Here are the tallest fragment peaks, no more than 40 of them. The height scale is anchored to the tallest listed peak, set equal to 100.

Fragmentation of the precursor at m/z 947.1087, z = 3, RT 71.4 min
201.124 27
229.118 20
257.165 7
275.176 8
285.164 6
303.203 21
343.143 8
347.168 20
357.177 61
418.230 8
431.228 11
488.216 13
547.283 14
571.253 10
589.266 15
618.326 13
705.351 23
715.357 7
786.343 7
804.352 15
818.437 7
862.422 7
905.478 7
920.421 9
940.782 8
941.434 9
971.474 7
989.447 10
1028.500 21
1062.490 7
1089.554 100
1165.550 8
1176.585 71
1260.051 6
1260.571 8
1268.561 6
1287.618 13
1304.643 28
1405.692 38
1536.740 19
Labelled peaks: no ion series assigned
Peptide: not identified

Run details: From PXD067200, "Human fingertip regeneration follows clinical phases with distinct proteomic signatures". Organism of origin: Homo sapiens. The sample: material: wound fluid; clinical group: fingertip amputation wound; treatment: silicone finger cap. Protein cleavage by trypsin. The instrument in this experiment was Q Exactive HF.